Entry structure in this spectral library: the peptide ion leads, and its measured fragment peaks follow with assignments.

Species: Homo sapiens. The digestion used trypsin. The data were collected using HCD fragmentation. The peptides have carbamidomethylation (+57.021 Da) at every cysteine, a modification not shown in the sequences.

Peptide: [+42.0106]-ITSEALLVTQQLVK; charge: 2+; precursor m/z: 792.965
{110.07, 16}; {116.07, 15}; {120.08, 15}; {128.11, 88} "a1"; {130.09, 8} "y1-17"; {147.11, 30} "y1"; {162.09, 13}; {175.12, 10}
{199.18, 10}; {211.15, 9}; {229.16, 38} "a2"; {232.68, 8}; {239.14, 27} "b2-18"; {244.17, 9}; {257.15, 64} "b2"; {288.12, 37} "internal SEA"
{293.13, 19}; {303.95, 9}; {308.16, 12}; {321.13, 9}; {326.17, 30} "b3-18"; {331.63, 8}; {344.18, 13} "b3"; {358.17, 9} "internal TQQ"
{359.27, 15} "y3"; {455.22, 21} "b4-18"; {468.31, 9}; {471.26, 13} "internal TQQL"; {473.22, 34} "b4"; {487.32, 9} "y4"; {516.27, 13} "a5"; {526.25, 8} "b5-18"
{544.26, 86} "b5"; {550.60, 10}; {552.42, 8}; {570.33, 15}; {579.80, 9}; {615.39, 17} "y5"; {618.35, 13}; {639.34, 9} "b6-18"
{657.35, 51} "b6"; {711.60, 14}; {716.43, 68} "y6"; {742.00, 11}; {742.68, 8}; {770.44, 13} "b7"; {815.50, 75} "y7"; {861.64, 8}
{866.27, 9}; {876.30, 9}; {928.58, 100} "y8"; {1041.66, 53} "y9"; {1091.60, 12}; {1112.72, 51} "y10"; {1192.63, 15}; {1240.66, 8}
{1241.78, 28}; {1244.05, 15}; {1252.52, 8}; {1263.67, 20}; {1315.06, 9}; {1328.77, 56} "y12"; {1429.87, 19}; {1513.60, 9}
Conf.: 99%